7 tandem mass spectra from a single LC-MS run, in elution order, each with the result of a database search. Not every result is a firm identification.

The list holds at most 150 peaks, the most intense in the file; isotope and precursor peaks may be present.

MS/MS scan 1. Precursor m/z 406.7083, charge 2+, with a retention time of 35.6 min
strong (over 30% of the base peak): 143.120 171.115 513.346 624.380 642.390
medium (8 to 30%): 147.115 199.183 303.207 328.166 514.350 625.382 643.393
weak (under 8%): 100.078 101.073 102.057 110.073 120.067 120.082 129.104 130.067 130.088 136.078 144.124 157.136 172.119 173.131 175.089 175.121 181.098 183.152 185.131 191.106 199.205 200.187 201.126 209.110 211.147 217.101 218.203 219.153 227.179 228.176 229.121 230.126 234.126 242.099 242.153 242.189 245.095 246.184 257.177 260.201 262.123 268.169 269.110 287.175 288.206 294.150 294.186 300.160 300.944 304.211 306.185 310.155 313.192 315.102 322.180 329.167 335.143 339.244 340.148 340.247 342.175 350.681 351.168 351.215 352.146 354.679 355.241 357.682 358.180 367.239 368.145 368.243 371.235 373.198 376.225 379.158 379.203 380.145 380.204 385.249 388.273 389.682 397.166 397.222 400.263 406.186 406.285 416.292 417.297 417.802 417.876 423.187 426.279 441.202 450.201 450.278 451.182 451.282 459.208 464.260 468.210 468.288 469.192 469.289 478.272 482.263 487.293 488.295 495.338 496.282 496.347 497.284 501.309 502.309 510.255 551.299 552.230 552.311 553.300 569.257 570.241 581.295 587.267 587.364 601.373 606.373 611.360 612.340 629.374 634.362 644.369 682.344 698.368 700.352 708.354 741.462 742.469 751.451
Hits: {"NFSLGM(ox)K": "90%"}
Monoisotopic mass: 811.3898 Da | Precursor neutral mass: 811.402 Da
Matched peaks: 120.082 (F immonium) | 129.104 (y1-H2O+) | 130.088 (y1-NH3+) | 147.115 (y1+) | 234.126 (a2+) | 245.095 (b2-NH3+) | 262.123 (b2+) | 294.150 (y2+) | 351.168 (y3+) | 464.260 (y4+) | 698.368 (y6+)

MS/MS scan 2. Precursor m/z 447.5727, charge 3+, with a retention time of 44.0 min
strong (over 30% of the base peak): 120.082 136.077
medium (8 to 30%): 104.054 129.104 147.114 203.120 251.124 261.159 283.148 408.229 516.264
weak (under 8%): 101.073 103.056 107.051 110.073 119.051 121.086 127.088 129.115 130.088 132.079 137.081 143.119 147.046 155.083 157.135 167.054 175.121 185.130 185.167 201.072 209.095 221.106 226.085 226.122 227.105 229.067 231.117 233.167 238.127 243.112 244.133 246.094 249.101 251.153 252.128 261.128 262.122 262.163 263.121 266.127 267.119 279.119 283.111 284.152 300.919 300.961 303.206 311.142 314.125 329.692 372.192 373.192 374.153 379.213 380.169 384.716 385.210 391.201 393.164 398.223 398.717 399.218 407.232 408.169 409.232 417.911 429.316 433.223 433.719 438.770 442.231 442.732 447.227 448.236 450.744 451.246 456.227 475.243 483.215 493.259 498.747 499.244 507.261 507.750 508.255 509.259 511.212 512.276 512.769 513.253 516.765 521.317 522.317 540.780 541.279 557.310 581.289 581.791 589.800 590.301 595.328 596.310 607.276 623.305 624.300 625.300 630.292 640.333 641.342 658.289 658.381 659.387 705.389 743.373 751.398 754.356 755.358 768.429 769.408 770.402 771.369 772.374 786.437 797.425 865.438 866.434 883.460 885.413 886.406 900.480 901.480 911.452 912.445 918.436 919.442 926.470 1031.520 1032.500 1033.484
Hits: {"LFGPEFDKPYK": "95%"}
Monoisotopic mass: 1339.6812 Da | Precursor neutral mass: 1339.696 Da
Matched peaks: 120.082 (F immonium) | 121.086 (F immonium iso1) | 127.088 (internal-GP-CO) | 129.104 (y1-H2O+) | 130.088 (y1-NH3+) | 136.077 (Y immonium) | 137.081 (Y immonium iso1) | 147.114 (y1+) | 155.083 (internal-GP) | 209.095 (internal-PE-H2O) | 227.105 (internal-PE) | 233.167 (a2+) | 244.133 (internal-DK) | 261.128 (internal-PY) | 261.159 (b2+) | 262.163 (b2+ iso1) | 391.201 (internal-FDK) | 407.232 (y3+) | 507.261 (b9-H2O++) | 507.750 (b9-NH3++) | 508.255 (b9-NH3++ iso1) | 516.264 (b9++) | 516.765 (b9++ iso1) | 540.780 (y9++) | 541.279 (y9++ iso1) | 797.425 (y6+) | 926.470 (y7+) | 1031.520 (b9+)

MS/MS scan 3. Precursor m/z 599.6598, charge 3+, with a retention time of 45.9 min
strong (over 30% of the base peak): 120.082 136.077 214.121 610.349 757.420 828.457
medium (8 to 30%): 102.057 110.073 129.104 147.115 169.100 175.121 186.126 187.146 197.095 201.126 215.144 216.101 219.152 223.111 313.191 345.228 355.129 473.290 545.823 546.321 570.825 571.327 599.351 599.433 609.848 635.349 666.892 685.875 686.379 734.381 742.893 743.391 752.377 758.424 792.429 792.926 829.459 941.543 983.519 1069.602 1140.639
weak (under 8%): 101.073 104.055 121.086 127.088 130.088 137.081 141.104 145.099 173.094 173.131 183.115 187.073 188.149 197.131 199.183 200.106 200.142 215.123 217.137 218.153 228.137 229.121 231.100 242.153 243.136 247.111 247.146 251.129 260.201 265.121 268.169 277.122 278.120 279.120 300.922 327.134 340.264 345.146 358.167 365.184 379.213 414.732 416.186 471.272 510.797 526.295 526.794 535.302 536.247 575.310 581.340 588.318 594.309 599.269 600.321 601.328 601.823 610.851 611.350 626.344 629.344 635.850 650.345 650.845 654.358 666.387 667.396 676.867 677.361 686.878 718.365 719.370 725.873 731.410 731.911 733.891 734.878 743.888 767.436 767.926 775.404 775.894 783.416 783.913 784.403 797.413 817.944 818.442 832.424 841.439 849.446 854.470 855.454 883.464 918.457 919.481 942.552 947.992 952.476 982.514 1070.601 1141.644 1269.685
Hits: {"VNVNTEAQLAFHQAVR": "99%"}
Monoisotopic mass: 1795.9329 Da | Precursor neutral mass: 1795.958 Da
Matched peaks: 101.073 (Q immonium) | 102.057 (E immonium) | 110.073 (H immonium) | 120.082 (F immonium) | 121.086 (F immonium iso1) | 175.121 (y1+) | 186.126 (a2+) | 197.095 (b2-NH3+) | 200.106 (internal-AQ) | 214.121 (b2+) | 215.123 (b2+ iso1) | 216.101 (internal-NT) | 231.100 (internal-TE) | 242.153 (internal-QL) | 313.191 (b3+) | 327.134 (internal-NTE-H2O) | 345.146 (internal-NTE) | 345.228 (y3+) | 379.213 (y6++) | 414.732 (y7++) | 416.186 (internal-NTEA) | 471.272 (y8++) | 473.290 (y4+) | 535.302 (y9++) | 570.825 (y10++) | 571.327 (y10++ iso1) | 610.349 (y5+) | 611.350 (y5+ iso1) | 626.344 (y11-H2O++) | 635.349 (y11++) | 635.850 (y11++ iso1) | 676.867 (y12-H2O++) | 677.361 (y12-NH3++) | 685.875 (y12++) | 686.379 (y12++ iso1) | 686.878 (y12++ iso2) | 718.365 (b13-NH3++) | 733.891 (y13-H2O++) | 734.381 (y13-NH3++) | 734.878 (y13-NH3++ iso1) | 742.893 (y13++) | 743.391 (y13++ iso1) | 743.888 (y13++ iso2) | 757.420 (y6+) | 758.424 (y6+ iso1) | 783.416 (y14-H2O++) | 783.913 (y14-NH3++) | 792.429 (y14++) | 792.926 (y14++ iso1) | 828.457 (y7+) | 829.459 (y7+ iso1) | 849.446 (y15++) | 941.543 (y8+) | 942.552 (y8+ iso1) | 952.476 (b9-NH3+) | 1069.602 (y9+) | 1070.601 (y9+ iso1) | 1140.639 (y10+) | 1141.644 (y10+ iso1) | 1269.685 (y11+)

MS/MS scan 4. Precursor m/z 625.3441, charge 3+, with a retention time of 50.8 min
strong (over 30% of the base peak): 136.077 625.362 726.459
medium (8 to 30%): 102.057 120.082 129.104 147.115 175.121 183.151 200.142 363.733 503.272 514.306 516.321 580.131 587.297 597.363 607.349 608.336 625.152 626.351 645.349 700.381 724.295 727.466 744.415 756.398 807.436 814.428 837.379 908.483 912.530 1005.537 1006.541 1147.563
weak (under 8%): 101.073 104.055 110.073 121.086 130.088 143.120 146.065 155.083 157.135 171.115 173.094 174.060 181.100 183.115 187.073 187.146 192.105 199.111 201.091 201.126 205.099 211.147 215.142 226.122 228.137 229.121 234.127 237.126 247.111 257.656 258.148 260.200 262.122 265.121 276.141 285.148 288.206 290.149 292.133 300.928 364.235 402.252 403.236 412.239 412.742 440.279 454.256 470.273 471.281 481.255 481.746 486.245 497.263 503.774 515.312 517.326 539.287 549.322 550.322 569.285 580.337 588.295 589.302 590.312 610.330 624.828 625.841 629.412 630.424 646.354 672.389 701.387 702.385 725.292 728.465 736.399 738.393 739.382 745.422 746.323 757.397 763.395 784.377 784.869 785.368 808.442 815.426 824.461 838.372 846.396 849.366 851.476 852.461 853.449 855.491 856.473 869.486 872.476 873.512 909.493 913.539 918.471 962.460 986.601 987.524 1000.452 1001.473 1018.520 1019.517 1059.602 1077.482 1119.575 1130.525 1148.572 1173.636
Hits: {"QADKIAEIPTAEFAEIK": "99%"}
Monoisotopic mass: 1872.9833 Da | Precursor neutral mass: 1873.010 Da
Matched peaks: 101.073 (a1+) | 102.057 (E immonium) | 120.082 (F immonium) | 121.086 (F immonium iso1) | 129.104 (y1-H2O+) | 130.088 (y1-NH3+) | 147.115 (y1+) | 260.200 (y2+) | 503.272 (y9++) | 503.774 (y9++ iso1) | 539.287 (b5-NH3+) | 607.349 (y5+) | 610.330 (b6-NH3+) | 736.399 (y6+) | 738.393 (b7-H2O+) | 756.398 (b7+) | 757.397 (b7+ iso1) | 807.436 (y7+) | 808.442 (y7+ iso1) | 851.476 (b8-H2O+) | 852.461 (b8-NH3+) | 869.486 (b8+) | 908.483 (y8+) | 909.493 (y8+ iso1) | 987.524 (y9-H2O+) | 1005.537 (y9+) | 1006.541 (y9+ iso1)
Apparently also in the isolation window: RNNTTINFGEPIIIDR (3+, m/z 625.00): 175.121 (y1+) | 290.149 (y2+) | 403.236 (y3+) | 486.245 (b4+) | 516.321 (y4+) | 587.297 (b5+) | 700.381 (b6+) | 726.459 (y6+) | 814.428 (b7+) | 912.530 (y8+) | 1018.520 (b9+) | 1059.602 (y9+) | 1147.563 (b10+) | 1173.636 (y10+)

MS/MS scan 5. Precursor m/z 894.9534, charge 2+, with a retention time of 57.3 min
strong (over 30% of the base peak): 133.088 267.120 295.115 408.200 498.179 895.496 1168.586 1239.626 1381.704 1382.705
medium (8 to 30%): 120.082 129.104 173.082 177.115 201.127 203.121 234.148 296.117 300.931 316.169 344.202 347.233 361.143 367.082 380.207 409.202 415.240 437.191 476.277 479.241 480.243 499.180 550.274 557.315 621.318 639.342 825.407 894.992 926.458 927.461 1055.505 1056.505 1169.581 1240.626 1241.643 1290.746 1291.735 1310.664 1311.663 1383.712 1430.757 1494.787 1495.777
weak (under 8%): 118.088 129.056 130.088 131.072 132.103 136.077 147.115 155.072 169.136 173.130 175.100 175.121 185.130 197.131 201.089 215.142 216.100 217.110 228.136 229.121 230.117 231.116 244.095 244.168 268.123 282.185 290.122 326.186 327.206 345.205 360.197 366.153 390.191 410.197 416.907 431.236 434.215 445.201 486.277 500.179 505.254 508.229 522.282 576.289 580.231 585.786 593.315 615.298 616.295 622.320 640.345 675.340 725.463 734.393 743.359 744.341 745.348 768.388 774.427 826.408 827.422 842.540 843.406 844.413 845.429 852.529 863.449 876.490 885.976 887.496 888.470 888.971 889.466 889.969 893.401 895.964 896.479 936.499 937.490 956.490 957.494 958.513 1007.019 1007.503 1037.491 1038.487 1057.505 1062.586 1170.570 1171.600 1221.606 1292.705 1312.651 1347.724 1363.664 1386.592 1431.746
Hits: {"M(ox)FIAAALETGEYELSK": "65%", "M(ox)FIAAAIETGEYELSK": "35%"}
Mass alone cannot separate the I and L versions.
Precursor neutral mass: 1787.892 Da
Matched peaks (first sequence): 120.082 (F immonium) | 129.104 (y1-H2O+) | 130.088 (y1-NH3+) | 136.077 (Y immonium) | 147.115 (y1+) | 173.130 (internal-LS-CO) | 185.130 (internal-IA) | 201.127 (internal-LS) | 231.116 (b2-CH4SO+) | 234.148 (y2+) | 267.120 (a2+) | 268.123 (a2+ iso1) | 295.115 (b2+) | 296.117 (b2+ iso1) | 327.206 (internal-IAAA) | 344.202 (b3-CH4SO+) | 345.205 (b3-CH4SO+ iso1) | 347.233 (y3+) | 380.207 (a3+) | 390.191 (b3-H2O+) | 408.200 (b3+) | 409.202 (b3+ iso1) | 415.240 (b4-CH4SO+) | 476.277 (y4+) | 479.241 (b4+) | 480.243 (b4+ iso1) | 486.277 (b5-CH4SO+) | 522.282 (a5+) | 550.274 (b5+) | 557.315 (b6-CH4SO+) | 576.289 (y10-NH3++) | 593.315 (a6+) | 621.318 (b6+) | 622.320 (b6+ iso1) | 639.342 (y5+) | 640.345 (y5+ iso1) | 734.393 (b7+) | 768.388 (y6+) | 825.407 (y7+) | 826.408 (y7+ iso1) | 845.429 (b8-H2O+) | 863.449 (b8+) | 926.458 (y8+) | 927.461 (y8+ iso1) | 1037.491 (y9-H2O+) | 1038.487 (y9-H2O+ iso1) | 1055.505 (y9+) | 1056.505 (y9+ iso1) | 1057.505 (y9+ iso2) | 1168.586 (y10+) | 1169.581 (y10+ iso1) | 1221.606 (y11-H2O+) | 1239.626 (y11+) | 1240.626 (y11+ iso1) | 1310.664 (y12+) | 1311.663 (y12+ iso1) | 1381.704 (y13+) | 1382.705 (y13+ iso1) | 1383.712 (y13+ iso2) | 1494.787 (y14+)

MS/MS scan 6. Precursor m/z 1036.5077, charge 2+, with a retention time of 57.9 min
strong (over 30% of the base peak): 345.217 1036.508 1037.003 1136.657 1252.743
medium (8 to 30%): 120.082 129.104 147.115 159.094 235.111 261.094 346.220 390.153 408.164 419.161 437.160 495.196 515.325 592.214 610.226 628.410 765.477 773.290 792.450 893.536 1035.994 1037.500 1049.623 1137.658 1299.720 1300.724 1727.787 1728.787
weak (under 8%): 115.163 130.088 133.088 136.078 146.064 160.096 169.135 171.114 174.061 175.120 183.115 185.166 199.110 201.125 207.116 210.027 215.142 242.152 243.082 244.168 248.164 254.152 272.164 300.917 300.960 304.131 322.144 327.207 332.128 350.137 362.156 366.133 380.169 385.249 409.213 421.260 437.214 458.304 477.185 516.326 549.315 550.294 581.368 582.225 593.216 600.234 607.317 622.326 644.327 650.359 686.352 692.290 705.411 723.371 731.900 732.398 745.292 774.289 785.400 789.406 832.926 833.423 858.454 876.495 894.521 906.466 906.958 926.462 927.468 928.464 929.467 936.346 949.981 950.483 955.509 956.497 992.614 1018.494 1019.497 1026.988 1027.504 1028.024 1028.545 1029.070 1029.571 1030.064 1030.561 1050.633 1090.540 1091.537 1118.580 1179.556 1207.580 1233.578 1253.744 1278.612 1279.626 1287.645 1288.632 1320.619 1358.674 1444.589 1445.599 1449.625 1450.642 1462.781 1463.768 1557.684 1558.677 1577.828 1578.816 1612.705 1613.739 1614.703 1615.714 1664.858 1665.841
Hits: {"(ac)-MSFSDYYSGVQHIGIPTK": "99%"}
Monoisotopic mass: 2070.9721 Da | Precursor neutral mass: 2071.001 Da
Matched peaks: 120.082 (F immonium) | 129.104 (y1-H2O+) | 130.088 (y1-NH3+) | 136.078 (Y immonium) | 146.064 (a1+) | 147.115 (y1+) | 171.114 (internal-IG) | 174.061 (b1+) | 199.110 (internal-PT) | 207.116 (internal-SF-CO) | 235.111 (internal-SF) | 243.082 (b2-H2O+) | 248.164 (y2+) | 261.094 (b2+) | 304.131 (internal-SFS-H2O) | 322.144 (internal-SFS) | 327.207 (y3-H2O+) | 332.128 (internal-FSD-H2O) | 345.217 (y3+) | 346.220 (y3+ iso1) | 350.137 (internal-FSD) | 366.133 (internal-SDY) | 380.169 (a3+) | 390.153 (b3-H2O+) | 408.164 (b3+) | 421.260 (internal-HIGI) | 458.304 (y4+) | 477.185 (b4-H2O+) | 495.196 (b4+) | 515.325 (y5+) | 516.326 (y5+ iso1) | 592.214 (b5-H2O+) | 593.216 (b5-H2O+ iso1) | 610.226 (b5+) | 628.410 (y6+) | 650.359 (y12++) | 731.900 (y13++) | 732.398 (y13++ iso1) | 745.292 (a6+) | 765.477 (y7+) | 773.290 (b6+) | 774.289 (b6+ iso1) | 789.406 (y14++) | 832.926 (y15++) | 833.423 (y15++ iso1) | 876.495 (y8-NH3+) | 893.536 (y8+) | 906.466 (y16++) | 936.346 (b7+) | 949.981 (y17++) | 950.483 (y17++ iso1) | 1027.504 (prec-H2O++) | 1036.508 (prec++) | 1037.003 (prec++ iso1) | 1037.500 (prec++ iso2) | 1049.623 (y10+) | 1050.633 (y10+ iso1) | 1136.657 (y11+) | 1137.658 (y11+ iso1) | 1299.720 (y12+) | 1300.724 (y12+ iso1) | 1444.589 (b12+) | 1445.599 (b12+ iso1) | 1462.781 (y13+) | 1557.684 (b13+) | 1558.677 (b13+ iso1) | 1577.828 (y14+) | 1614.703 (b14+) | 1615.714 (b14+ iso1) | 1664.858 (y15+) | 1727.787 (b15+) | 1728.787 (b15+ iso1)

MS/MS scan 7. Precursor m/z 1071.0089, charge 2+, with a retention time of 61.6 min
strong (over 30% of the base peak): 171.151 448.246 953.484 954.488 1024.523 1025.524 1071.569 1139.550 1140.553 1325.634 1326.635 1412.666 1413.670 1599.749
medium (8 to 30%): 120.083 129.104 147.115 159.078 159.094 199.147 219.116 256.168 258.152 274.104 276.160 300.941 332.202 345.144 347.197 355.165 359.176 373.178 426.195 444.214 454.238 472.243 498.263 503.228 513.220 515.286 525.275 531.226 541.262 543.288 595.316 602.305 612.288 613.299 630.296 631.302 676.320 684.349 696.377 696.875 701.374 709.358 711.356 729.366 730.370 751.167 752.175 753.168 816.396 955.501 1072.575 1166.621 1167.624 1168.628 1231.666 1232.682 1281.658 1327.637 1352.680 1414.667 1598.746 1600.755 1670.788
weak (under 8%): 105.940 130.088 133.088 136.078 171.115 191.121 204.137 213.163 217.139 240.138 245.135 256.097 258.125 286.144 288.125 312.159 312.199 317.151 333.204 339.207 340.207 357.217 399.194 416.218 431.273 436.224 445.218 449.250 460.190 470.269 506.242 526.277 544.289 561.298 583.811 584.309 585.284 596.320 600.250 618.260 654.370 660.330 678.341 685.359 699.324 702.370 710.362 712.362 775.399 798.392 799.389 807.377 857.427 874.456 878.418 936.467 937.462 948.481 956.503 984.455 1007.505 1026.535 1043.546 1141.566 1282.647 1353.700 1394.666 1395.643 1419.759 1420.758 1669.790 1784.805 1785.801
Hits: {"VVGTDAWSWDAPFNFTAEK": "90%"}
Monoisotopic mass: 2139.9902 Da | Precursor neutral mass: 2140.003 Da
Matched peaks: 120.083 (F immonium) | 129.104 (y1-H2O+) | 130.088 (y1-NH3+) | 147.115 (y1+) | 159.078 (internal-GT) | 159.094 (W immonium) | 171.151 (a2+) | 199.147 (b2+) | 256.168 (b3+) | 258.125 (internal-AW) | 276.160 (y2+) | 288.125 (internal-TDA) | 339.207 (b4-H2O+) | 345.144 (internal-GTDA) | 347.197 (y3+) | 357.217 (b4+) | 359.176 (internal-PFN) | 373.178 (internal-VGTD) | 448.246 (y4+) | 449.250 (y4+ iso1) | 454.238 (b5-H2O+) | 460.190 (internal-DAWS) | 472.243 (b5+) | 515.286 (a6+) | 525.275 (b6-H2O+) | 526.277 (b6-H2O+ iso1) | 543.288 (b6+) | 544.289 (b6+ iso1) | 595.316 (y5+) | 596.320 (y5+ iso1) | 701.374 (a7+) | 709.358 (y6+) | 710.362 (y6+ iso1) | 711.356 (b7-H2O+) | 712.362 (b7-H2O+ iso1) | 729.366 (b7+) | 730.370 (b7+ iso1) | 798.392 (b8-H2O+) | 799.389 (b8-H2O+ iso1) | 816.396 (b8+) | 936.467 (y8-NH3+) | 937.462 (y8-NH3+ iso1) | 953.484 (y8+) | 954.488 (y8+ iso1) | 1007.505 (y9-NH3+) | 1024.523 (y9+) | 1025.524 (y9+ iso1) | 1026.535 (y9+ iso2) | 1139.550 (y10+) | 1140.553 (y10+ iso1) | 1141.566 (y10+ iso2) | 1325.634 (y11+) | 1326.635 (y11+ iso1) | 1327.637 (y11+ iso2) | 1394.666 (y12-H2O+) | 1395.643 (y12-NH3+) | 1412.666 (y12+) | 1413.670 (y12+ iso1) | 1414.667 (y12+ iso2) | 1598.746 (y13+) | 1599.749 (y13+ iso1) | 1600.755 (y13+ iso2) | 1669.790 (y14+) | 1670.788 (y14+ iso1) | 1784.805 (y15+) | 1785.801 (y15+ iso1)

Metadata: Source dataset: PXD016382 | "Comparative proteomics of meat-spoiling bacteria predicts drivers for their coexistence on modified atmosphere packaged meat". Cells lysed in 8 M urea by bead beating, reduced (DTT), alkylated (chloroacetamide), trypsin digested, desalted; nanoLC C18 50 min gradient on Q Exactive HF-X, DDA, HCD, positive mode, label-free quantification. The digestion used trypsin. Instrument used: Q Exactive HF-X. Fragmentation used: HCD.